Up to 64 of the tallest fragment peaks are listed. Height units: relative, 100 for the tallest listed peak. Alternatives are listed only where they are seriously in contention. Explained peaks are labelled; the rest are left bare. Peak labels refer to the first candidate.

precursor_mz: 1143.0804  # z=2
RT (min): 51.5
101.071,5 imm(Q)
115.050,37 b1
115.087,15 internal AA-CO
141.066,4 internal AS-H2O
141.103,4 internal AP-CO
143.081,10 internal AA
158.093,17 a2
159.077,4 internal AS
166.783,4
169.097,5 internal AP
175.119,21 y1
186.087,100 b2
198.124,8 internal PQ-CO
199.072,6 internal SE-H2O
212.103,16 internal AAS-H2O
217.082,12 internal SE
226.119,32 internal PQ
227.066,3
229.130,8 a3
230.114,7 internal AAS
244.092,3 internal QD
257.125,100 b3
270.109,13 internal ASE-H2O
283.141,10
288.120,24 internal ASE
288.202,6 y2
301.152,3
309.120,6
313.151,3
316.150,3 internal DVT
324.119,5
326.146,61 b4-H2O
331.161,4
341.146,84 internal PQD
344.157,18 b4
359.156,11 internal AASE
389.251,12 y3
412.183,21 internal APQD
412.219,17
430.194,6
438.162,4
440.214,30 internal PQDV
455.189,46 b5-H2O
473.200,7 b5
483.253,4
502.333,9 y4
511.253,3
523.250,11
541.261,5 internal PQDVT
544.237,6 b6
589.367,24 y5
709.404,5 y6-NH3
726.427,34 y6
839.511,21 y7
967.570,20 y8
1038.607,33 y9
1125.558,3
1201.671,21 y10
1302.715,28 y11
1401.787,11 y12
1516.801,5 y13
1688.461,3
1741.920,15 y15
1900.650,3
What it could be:
1. (+43.01)-AAASEAPQDVTYAQLHSLTLR	99%
Mods: carbamylation on the N-terminus; Elemental formula: C98H157N29O34; Theoretical neutral mass: 2284.1448 Da; Cleavages seen: 19 of 20; Observed mass: 2284.146 Da; Order not fixed by the main ion series: P7-Q8

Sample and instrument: Source organism: Homo sapiens. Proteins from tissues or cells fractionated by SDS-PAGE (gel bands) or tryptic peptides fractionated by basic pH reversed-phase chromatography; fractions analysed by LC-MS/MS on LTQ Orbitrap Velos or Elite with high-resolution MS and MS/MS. The sample: clinical group: histologically normal; time: adult; material: monocytes; extract: basic reversed-phase peptide fractionation; method: basic reversed-phase fractionation, LTQ Orbitrap Velos; fraction: 13. Fragmented by HCD.